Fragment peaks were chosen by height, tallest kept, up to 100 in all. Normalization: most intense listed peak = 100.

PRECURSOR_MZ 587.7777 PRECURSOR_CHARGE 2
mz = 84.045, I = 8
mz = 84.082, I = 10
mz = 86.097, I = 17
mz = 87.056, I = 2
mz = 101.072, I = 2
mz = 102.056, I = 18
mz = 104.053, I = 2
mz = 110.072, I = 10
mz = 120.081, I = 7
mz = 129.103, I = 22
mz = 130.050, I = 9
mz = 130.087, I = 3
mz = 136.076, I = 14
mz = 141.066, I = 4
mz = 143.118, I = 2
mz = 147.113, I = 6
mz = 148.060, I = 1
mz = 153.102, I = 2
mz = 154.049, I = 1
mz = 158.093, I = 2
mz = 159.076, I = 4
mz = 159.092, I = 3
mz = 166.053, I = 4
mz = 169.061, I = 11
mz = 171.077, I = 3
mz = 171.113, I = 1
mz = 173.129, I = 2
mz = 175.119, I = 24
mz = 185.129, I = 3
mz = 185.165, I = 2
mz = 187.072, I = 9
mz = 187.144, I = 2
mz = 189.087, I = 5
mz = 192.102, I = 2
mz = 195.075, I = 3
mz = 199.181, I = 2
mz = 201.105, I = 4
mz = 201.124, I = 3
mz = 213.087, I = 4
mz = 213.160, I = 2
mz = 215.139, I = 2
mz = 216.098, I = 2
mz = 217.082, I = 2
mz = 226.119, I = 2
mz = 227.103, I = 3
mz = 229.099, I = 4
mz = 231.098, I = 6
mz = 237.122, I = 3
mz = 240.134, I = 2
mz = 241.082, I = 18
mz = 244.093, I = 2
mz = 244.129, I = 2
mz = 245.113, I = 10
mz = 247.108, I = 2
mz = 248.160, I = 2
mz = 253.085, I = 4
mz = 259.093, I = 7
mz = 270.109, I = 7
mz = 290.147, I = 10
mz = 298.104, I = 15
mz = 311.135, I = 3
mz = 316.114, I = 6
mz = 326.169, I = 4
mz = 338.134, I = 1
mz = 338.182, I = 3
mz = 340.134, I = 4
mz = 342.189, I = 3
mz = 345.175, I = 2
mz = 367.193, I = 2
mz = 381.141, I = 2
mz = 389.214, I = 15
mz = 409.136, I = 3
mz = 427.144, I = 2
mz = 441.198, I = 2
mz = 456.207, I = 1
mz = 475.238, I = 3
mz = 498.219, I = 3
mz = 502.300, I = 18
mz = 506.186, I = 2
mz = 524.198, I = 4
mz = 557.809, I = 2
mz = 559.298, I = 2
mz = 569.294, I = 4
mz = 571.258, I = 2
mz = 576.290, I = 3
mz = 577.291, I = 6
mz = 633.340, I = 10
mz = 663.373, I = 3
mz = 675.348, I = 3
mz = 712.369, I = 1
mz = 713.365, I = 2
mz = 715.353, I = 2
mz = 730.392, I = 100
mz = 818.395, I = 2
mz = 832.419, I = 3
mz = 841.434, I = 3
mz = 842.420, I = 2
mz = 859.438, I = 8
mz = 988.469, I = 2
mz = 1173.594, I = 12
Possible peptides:
1. EGEEPMLVDR	90%
Modifications: none
Elemental formula: C48H79N13O19S
Mass error: +6.2 ppm
Bonds covered: 8 of 9
Protein: Splicing factor subunit (SMACR_05443, A0A8S8ZI18)
Location: 83-92
Protein's organism: Sordaria macrospora
Order not shown by the fragments: E1-G2
Fragment assignments: 84.045 (imm(E-H2O)) | 86.097 (imm(L/I)) | 102.056 (a1) | 104.053 (imm(M)) | 158.093 (y1-NH3) | 159.076 (a2) | 169.061 (b2-H2O) | 175.119 (y1) | 185.165 (internal-LV-CO) | 187.072 (b2) | 201.105 (internal-PM-CO) | 213.160 (internal-LV) | 227.103 (internal-EP) | 229.099 (internal-PM) | 231.098 (internal-EE-CO) | 241.082 (internal-EE-H2O) | 259.093 (internal-EE) | 290.147 (y2) | 298.104 (b3-H2O) | 316.114 (b3) | 389.214 (y3) | 427.144 (b4-H2O) | 502.300 (y4) | 524.198 (b5-H2O) | 633.340 (y5) | 713.365 (y6-NH3) | 730.392 (y6) | 859.438 (y7)

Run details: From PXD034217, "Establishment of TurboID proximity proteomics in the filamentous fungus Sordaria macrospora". Sample origin: Sordaria macrospora. Mycelium ground in liquid nitrogen, lysed, SDS-denatured; biotinylated proteins enriched on Strep-Tactin Sepharose, short SDS-PAGE, in-gel trypsin digest, C18 StageTips; nanoLC C18 50 cm, Q Exactive HF, HCD, label-free quantification (MaxQuant). Recorded for this sample: material: mycelium; medium: Sordaria Westergaard's medium with 50 nM biotin and 40 mg/L arginine; time: 4 days growth; treatment: biotin boost 10 µM, 30 min; extract: biotin affinity purification (Strep-Tactin). Protein cleavage by trypsin. Measurements were performed with Q Exactive HF as the instrument. The software merged each recognised isotope cluster into one peak at charge 1.